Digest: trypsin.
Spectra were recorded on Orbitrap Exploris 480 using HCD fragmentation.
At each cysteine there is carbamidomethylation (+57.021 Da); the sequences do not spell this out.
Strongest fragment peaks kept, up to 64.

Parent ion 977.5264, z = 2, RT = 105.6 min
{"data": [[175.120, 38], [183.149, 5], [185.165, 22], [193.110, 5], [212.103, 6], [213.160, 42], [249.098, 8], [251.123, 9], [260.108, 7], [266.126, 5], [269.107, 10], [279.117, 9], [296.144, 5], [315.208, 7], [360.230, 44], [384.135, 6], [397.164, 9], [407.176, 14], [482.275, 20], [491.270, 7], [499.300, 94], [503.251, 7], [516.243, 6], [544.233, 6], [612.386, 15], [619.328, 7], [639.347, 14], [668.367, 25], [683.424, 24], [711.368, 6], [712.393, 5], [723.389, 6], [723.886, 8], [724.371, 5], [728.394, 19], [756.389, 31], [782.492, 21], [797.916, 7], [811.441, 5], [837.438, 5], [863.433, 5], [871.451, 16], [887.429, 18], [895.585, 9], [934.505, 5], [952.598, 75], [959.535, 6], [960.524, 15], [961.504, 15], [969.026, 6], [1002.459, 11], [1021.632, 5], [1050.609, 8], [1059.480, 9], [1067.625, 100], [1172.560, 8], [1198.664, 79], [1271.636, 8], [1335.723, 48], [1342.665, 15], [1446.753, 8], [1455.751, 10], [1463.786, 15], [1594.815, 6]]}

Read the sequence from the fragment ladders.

Precursor at m/z 977.5264 and 2+, hence neutral mass 1953.038 Da.

Beginning at water plus a proton (19.018), read the y ions from the C-terminus:
y1 175.120: +156.102 = R
y? 499.300: +324.180 = an unresolved gap
y? 612.386: +113.086 = L/I
y? 683.424: +71.038 = A
y? 782.492: +99.068 = V
y? 952.598: +170.106 = possibly A + V, or G + L/I (order not shown)
y? 1067.625: +115.027 = a gap consistent with D
y? 1198.664: +131.039 = M
y? 1335.723: +137.059 = H
y? 1463.786: +128.063 = Q
y? 1594.815: +131.029 = M
Gap from the last y ion to MH+: 359.23 = an unresolved gap

With a proton (1.007) as the starting point, the b ladder from the N-terminus reads:
b2 213.160: +212.153 = possibly L/I + V (order not shown)
b3 360.230: +147.070 = F
b4 491.270: +131.040 = M
b5 619.328: +128.058 = Q
b6 756.389: +137.061 = H
b7 887.429: +131.040 = M
b8 1002.459: +115.030 = a gap consistent with D
b9 1059.480: +57.021 = G
b10 1172.560: +113.080 = L/I
b11 1271.636: +99.076 = V
b12 1342.665: +71.029 = A
b13 1455.751: +113.086 = L/I

These steps get as far as [212.153]FMQHM[115.030]GLVAL[324.180]R, leaving the gaps open. L is written for L/I.

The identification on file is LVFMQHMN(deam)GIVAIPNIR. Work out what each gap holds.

The gap of 212.153 is LV, calculated 212.152.
The gap of 115.030 is N(deam), calculated 115.027.
The gap of 324.180 is PNI, calculated 324.180.
Its calculated mass is 1953.033 Da, and the precursor gives 1953.038.

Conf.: 99%
Fragment assignments: y1 (175.12), a2 (185.17), internal-PN (212.10), b2 (213.16), internal-FM-CO (251.12), internal-MQ (260.11), internal-QH (266.13), internal-HM (269.11), internal-FM (279.12), b3 (360.23), internal-HMN(deam) (384.14), internal-MQH (397.16), internal-FMQ (407.18), y4-NH3 (482.28), b4 (491.27), y4 (499.30), internal-FMQH (544.23), y5 (612.39), b5 (619.33), y12++ (668.37), y6 (683.42), y13-NH3++ (723.89), a6 (728.39), b6 (756.39), y7 (782.49), y14++ (797.92), y15++ (871.45), b7 (887.43), y9 (952.60), b8 (1002.46), b9 (1059.48), y10 (1067.63), b10 (1172.56), y11 (1198.66), b11 (1271.64), y12 (1335.72), b12 (1342.67), y13-NH3 (1446.75), b13 (1455.75), y13 (1463.79), y14 (1594.82)